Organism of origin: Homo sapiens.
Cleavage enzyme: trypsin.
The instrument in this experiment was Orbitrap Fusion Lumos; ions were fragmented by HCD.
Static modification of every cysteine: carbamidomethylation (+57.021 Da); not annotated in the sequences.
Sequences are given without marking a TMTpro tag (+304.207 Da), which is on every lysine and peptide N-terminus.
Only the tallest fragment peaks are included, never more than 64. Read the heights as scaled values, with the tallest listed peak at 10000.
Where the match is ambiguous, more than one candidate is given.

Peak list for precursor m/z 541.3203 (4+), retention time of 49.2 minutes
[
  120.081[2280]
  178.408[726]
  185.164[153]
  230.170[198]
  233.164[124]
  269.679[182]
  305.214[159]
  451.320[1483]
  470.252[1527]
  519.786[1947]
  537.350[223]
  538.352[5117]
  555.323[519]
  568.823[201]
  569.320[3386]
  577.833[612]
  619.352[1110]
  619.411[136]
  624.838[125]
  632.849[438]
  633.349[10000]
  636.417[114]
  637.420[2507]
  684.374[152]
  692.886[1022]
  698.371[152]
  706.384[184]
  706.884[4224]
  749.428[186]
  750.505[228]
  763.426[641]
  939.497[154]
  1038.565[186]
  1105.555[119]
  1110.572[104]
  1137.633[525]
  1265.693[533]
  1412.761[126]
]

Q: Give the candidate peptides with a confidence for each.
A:
1. HRPEDVVQFLVSK (confidence 99%)

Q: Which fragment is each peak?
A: {"Imm-F": 120.081, "y2(2+)": 269.679, "cleaved tag": 305.214, "y1": 451.320, "b5(2+)": 470.252, "b6(2+)": 519.786, "y2": 538.352, "b7(2+)": 569.320, "y3-H2O": 619.411, "b8-NH3(2+)": 624.838, "b8(2+)": 633.349, "y3": 637.420, "b9-NH3(2+)": 698.371, "b9(2+)": 706.884, "y4": 750.505, "b10(2+)": 763.426, "b5": 939.497, "b6": 1038.565, "b7": 1137.633, "b8": 1265.693, "b9": 1412.761}

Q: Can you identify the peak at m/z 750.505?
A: That peak, m/z 750.505, is y4: the last 4 residues (LVSK), charge 1+.

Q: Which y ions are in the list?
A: y1, y2, y3 and y4.

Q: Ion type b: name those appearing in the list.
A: b5, b6, b7, b8, b9 and b10.